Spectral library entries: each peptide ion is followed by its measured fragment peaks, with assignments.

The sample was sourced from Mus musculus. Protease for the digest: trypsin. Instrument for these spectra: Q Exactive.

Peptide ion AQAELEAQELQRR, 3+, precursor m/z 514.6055
(129.10;239);(155.08;109);(175.12;313) = y1;(183.08;242) = b2-17;(200.10;318) = b2;(201.09;165) = internal AE;(243.13;133) = internal EL;(271.15;131);
(288.20;345);(314.17;136);(425.21;107);(442.26;268);(450.75;1146) = y7^2+;(480.92;302);(484.92;340);(497.25;174);
(499.78;130);(500.28;307);(503.26;121);(506.27;581) = y8-18^2+;(521.32;512);(541.62;117);(555.33;327) = y4-17;(557.80;197);
(563.30;192) = y9-17^2+;(571.82;2685) = y9^2+;(599.31;170);(613.31;187);(620.39;532);(622.32;727);(627.33;834) = y10-18^2+;(636.34;2218) = y10^2+;
(662.35;420);(671.86;9999) = y11^2+;(684.38;595) = y5-17;(718.36;132);(727.37;3591) = y12-17^2+;(730.38;159);(735.88;206) = y12^2+;(739.39;145);
(748.48;189);(759.41;1050);(795.40;246);(801.42;252);(811.42;396);(812.43;816) = y6-17;(829.46;106) = y6;(840.47;117);
(855.43;155);(866.44;175);(873.44;108);(883.47;1628) = y7-17;(900.49;136);(950.57;289);(969.50;139);(986.50;249);
(994.50;141);(1012.51;1207) = y8-17;(1079.60;501);(1125.58;529);(1168.59;333);(1186.59;596);(1226.67;262);(1340.72;475)
Confidence in the match: 0.99

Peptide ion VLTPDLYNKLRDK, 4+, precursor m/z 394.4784
(129.10;800) = y1-18;(136.08;803) = immonium Y;(142.12;295);(185.09;435) = internal PD-28;(185.16;1210) = a2;(187.14;594) = internal LT-28;(201.12;633);(213.09;1631) = internal PD;
(213.16;539) = b2;(215.14;417) = internal LT;(226.12;453);(263.14;752);(314.13;288) = internal TPD;(326.17;1163) = internal PDL;(387.24;825) = y6^2+;(403.23;678);
(415.56;469);(418.24;1734) = y3;(421.24;1389) = y10^3+;(443.23;292);(460.26;369) = y7-17^2+;(468.77;1982) = y7^2+;(489.23;366) = internal PDLY;(508.28;402) = b5-18;
(509.78;377);(510.27;529);(513.31;655) = y4-18;(516.31;368) = y8-18^2+;(516.80;516) = y8-17^2+;(518.77;448);(525.31;2680) = y8^2+;(531.33;4968) = y4;
(534.28;365);(547.30;734);(558.30;997);(566.29;1700);(567.31;691);(573.82;721) = y9-18^2+;(574.31;1693) = y9-17^2+;(582.82;7328) = y9^2+;
(603.24;936);(605.31;3620);(622.34;1857) = y10-18^2+;(627.36;623);(631.35;9999) = y10^2+;(645.37;1005);(659.42;4455) = y5;(674.28;1925);
(705.42;594);(729.36;1499);(756.44;1263) = y6-17;(773.46;7836) = y6;(808.44;677);(903.50;1004);(919.51;1970);(921.52;1427);
(936.53;8485) = y7;(1018.54;1135);(1036.54;1368);(1049.61;1494) = y8;(1148.61;1105);(1164.36;1328);(1164.63;4318) = y9;(1301.34;1611)
Confidence in the match: 0.99

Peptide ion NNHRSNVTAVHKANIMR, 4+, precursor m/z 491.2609
(136.07;167);(143.12;150);(147.11;154);(175.12;465) = y1;(216.13;125);(234.14;672);(235.10;184);(266.16;282) = internal HK;
(289.13;146) = y2-17;(296.14;256);(299.17;189) = internal ANI;(303.17;279);(306.16;218) = y2;(321.18;2768);(327.16;260);(331.22;243);
(344.68;159);(345.14;263);(358.20;128) = y6-17^2+;(358.66;1010);(362.17;190) = b6^2+;(366.71;193) = y6^2+;(380.68;191);(395.45;138);
(403.19;220) = b7-17^2+;(405.20;812);(406.14;163);(409.22;202) = internal TAVH;(411.70;205) = b7^2+;(420.24;194);(420.99;321);(421.73;176);
(423.87;224);(428.16;189);(433.20;828);(435.24;1511) = y7^2+;(440.72;225);(444.71;246);(453.72;247) = b8-17^2+;(470.56;536);
(473.27;240);(479.28;283);(482.25;342);(484.62;460);(484.78;454) = y8^2+;(514.76;332);(516.26;465) = y4-17;(520.30;325) = y9^2+;
(533.29;2590) = y4;(543.27;1279);(578.65;471) = y15^3+;(578.98;669) = y15^3+ isotope;(586.79;2059);(604.32;9999) = y5;(635.31;2932);(663.83;1254);
(668.81;2306);(716.31;2301);(732.42;6816) = y6;(865.47;1351);(869.48;2469) = y7;(951.54;776);(962.47;733);(989.48;808)
Confidence in the match: 0.99

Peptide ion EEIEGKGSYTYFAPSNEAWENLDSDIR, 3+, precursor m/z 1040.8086
(288.20;538) = y2;(428.18;257) = internal PSNE;(490.26;390) = y4;(499.22;351) = internal PSNEA;(578.04;258);(605.29;442) = y5;(685.30;176);(718.38;319) = y6;
(753.39;536);(757.35;315);(812.38;187) = b8-18;(814.36;395) = y14-18^2+;(815.38;192) = y7-17;(823.38;592) = y14^2+;(832.42;1566) = y7;(858.90;161) = y15^2+;
(886.40;269);(904.42;297);(943.44;462) = y8-18;(957.45;221);(961.46;2477) = y8;(975.46;704);(981.00;428);(990.52;196);
(1010.03;195);(1031.52;485);(1058.48;444);(1076.49;702) = b10-18;(1094.50;535) = b10;(1104.50;356);(1111.50;218);(1129.52;326) = y9-18;
(1147.54;4533) = y9;(1200.56;197) = y10-18;(1218.57;3408) = y10;(1221.54;189);(1229.56;193) = a11;(1239.55;582) = b11-18;(1257.57;947) = b11;(1327.68;1240);
(1329.59;386) = y11-18;(1347.62;1205) = y11;(1358.55;329);(1386.62;202) = b12-18;(1404.63;460) = b12;(1430.63;158);(1439.64;182);(1443.65;241) = y12-18;
(1457.65;653) = b13-18;(1461.66;1100) = y12;(1473.73;210);(1475.67;1376) = b13;(1530.67;337) = y13-18;(1548.56;226);(1548.69;1278) = y13;(1548.81;241);
(1559.67;496);(1627.76;484);(1628.72;1715) = y14-17;(1645.74;9999) = y14;(1699.76;256) = y15-17;(1716.78;1780) = y15;(1852.94;1247);(1863.85;396) = y16
Confidence in the match: 0.99

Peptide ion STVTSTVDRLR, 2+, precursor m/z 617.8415
(86.10;227) = immonium L/I;(110.07;320);(129.10;557);(136.08;220);(143.08;209);(161.09;247) = a2;(171.08;343) = b2-18;(173.13;283) = internal TV-28;
(175.12;759) = y1;(189.09;718) = b2;(201.12;283) = internal TV;(209.10;180);(222.66;459);(270.14;1183) = b3-18;(288.20;470) = y2;(371.19;388) = b4-18;
(389.20;432) = b4;(423.75;444) = y7^2+;(427.28;475) = y3-17;(440.22;164);(444.30;2480) = y3;(474.27;942) = y8^2+;(478.21;167);(523.80;1629) = y9^2+;
(542.30;588) = y4-17;(574.33;1105) = y10^2+;(586.83;217);(595.83;2680);(599.83;184);(602.84;521);(604.30;235);(608.84;4636) = parent-18^2+;
(640.39;199) = y5-18;(641.37;918) = y5-17;(658.39;194);(672.37;185);(682.32;238);(690.37;245);(717.40;421);(730.38;239);
(742.43;1903) = y6-17;(759.45;410) = y6;(786.45;903);(791.42;799);(804.45;348);(811.45;294);(828.46;1592) = y7-18;(829.45;5644) = y7-17;
(846.48;1301) = y7;(887.49;1308);(895.44;305);(905.50;577);(909.46;424);(912.50;464);(929.51;2127) = y8-18;(930.50;9999) = y8-17;
(947.50;4345);(953.46;596);(986.55;626);(1002.54;484);(1029.57;2347) = y9-17;(1032.56;980) = a10;(1046.59;474) = y9;(1060.56;995) = b10
Confidence in the match: 0.99

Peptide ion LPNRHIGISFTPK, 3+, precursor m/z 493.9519
(110.07;1125) = immonium H;(120.08;2129) = immonium F;(129.10;3447) = y1-18;(136.08;1263);(147.11;1177) = y1;(175.12;1669);(199.18;1089);(226.16;1517) = y2-18;
(244.17;5893) = y2;(276.14;798);(277.14;1173);(278.12;817);(295.68;2435);(338.19;1662) = y6-17^2+;(352.22;1601);(380.73;2182);
(394.73;2685) = b7^2+;(429.24;2369);(437.27;1670);(438.24;2096);(450.25;904);(451.27;1809) = b8^2+;(456.26;2649) = y12^3+;(481.29;1777) = b4;
(485.78;2934) = b9-18^2+;(488.25;1478);(505.26;4433) = internal PNRH;(511.78;865);(524.75;1949);(553.30;2907);(559.30;1562);(562.30;1780) = y5-17;
(568.26;3796);(579.31;2695) = y5;(582.36;935);(590.35;3008) = a5;(593.26;1047);(618.35;9999) = b5;(622.34;892);(630.31;1339);
(635.86;1389);(640.84;918);(646.34;1991);(672.37;1113);(674.87;1301) = y12-18^2+;(675.38;3547) = y6-17;(683.88;8349) = y12^2+;(685.39;1594);
(707.37;1488);(731.40;2048) = y7-18;(745.40;1817);(749.42;7978) = y7;(759.36;1400);(760.46;1799);(772.41;1504);(788.44;4741) = b7;
(796.75;1318);(841.90;1487);(901.52;1664);(999.56;2224) = y9;(1022.55;3469);(1095.61;3069);(1105.58;8588);(1330.46;3510)
Confidence in the match: 0.99